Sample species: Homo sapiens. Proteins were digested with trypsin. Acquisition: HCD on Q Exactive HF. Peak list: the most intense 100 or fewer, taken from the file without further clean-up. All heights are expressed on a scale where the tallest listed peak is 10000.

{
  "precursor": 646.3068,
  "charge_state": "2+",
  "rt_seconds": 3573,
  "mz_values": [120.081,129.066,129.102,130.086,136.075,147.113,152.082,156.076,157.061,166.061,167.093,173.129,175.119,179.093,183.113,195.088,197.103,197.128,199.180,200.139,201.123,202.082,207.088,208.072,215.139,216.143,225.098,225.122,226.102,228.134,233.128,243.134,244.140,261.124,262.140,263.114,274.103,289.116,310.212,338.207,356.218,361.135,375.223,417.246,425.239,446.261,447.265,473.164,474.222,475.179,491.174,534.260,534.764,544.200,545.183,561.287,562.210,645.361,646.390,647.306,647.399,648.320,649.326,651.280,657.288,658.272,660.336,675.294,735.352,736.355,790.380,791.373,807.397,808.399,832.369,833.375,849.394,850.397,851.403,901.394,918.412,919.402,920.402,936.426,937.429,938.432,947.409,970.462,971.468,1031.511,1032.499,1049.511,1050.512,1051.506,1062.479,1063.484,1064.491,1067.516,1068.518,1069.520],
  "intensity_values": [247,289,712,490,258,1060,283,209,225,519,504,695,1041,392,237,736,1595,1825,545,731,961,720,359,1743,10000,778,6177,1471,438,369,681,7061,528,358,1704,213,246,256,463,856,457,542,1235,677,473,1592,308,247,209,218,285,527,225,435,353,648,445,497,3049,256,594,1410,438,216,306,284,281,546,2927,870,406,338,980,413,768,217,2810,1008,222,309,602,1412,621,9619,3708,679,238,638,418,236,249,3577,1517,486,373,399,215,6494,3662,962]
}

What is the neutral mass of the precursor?
1290.599 Da; that is (m/z − 1.00728) times 2.

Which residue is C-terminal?
Residue: arginine (R).

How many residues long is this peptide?
The peptide is 10 residues long.

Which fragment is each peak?
F immonium (120.081) | Y immonium (136.075) | y1 (175.119) | a2 (197.103) | b2-H2O (207.088) | b2 (225.098) | b2 M+1 (226.102) | y3 (417.246) | y8++ (534.260) | y8++ M+1 (534.764) | int PYFQD (651.280) | y5 (660.336) | y6-NH3 (790.380) | y6 (807.397) | y6 M+1 (808.399) | y7 (970.462) | y7 M+1 (971.468) | y8-H2O (1049.511) | y8-H2O M+1 (1050.512) | y8 (1067.516) | y8 M+1 (1068.518) | y8 M+2 (1069.520)

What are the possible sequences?
1) SHPYFQDLER | 99%

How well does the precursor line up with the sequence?
m/z (calc) = 646.3069; error = -0.2 ppm.

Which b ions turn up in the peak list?
b2.

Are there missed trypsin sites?
Count: 0.

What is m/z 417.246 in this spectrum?
The m/z 417.246 peak is y3, meaning the last 3 residues (LER), charge 1+.